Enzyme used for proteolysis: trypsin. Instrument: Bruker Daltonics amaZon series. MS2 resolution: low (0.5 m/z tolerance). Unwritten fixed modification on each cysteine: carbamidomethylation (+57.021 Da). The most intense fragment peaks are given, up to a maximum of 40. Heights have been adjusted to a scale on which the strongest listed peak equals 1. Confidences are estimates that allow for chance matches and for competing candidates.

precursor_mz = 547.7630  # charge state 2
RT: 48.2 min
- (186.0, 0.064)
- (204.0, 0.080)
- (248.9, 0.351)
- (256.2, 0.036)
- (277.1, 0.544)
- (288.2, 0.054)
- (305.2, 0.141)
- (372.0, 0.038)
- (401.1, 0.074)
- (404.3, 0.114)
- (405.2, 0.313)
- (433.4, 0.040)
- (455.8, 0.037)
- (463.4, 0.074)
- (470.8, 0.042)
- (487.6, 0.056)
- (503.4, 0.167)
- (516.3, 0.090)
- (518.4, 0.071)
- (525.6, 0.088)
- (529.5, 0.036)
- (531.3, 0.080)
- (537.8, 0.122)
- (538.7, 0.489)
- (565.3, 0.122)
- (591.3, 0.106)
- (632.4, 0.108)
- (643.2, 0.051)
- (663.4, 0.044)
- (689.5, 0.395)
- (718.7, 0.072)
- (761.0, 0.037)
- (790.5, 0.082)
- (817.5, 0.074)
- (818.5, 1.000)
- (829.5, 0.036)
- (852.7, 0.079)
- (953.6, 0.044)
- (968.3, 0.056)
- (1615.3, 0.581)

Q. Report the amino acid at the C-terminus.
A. That is lysine (K).

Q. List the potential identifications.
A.
  FEEGEVVTGK, 0.99

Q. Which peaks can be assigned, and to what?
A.
204.0 y2
305.2 y3
404.3 y4
503.4 y5
632.4 y6
689.5 y7
818.5 y8
277.1 b2
463.4 b4
790.5 b7
186.0 y2-H2O
288.2 y3-NH3
248.9 a2
663.4 a6
538.7 prec-H2O 2+

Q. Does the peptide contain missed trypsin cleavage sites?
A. Missed sites: 0.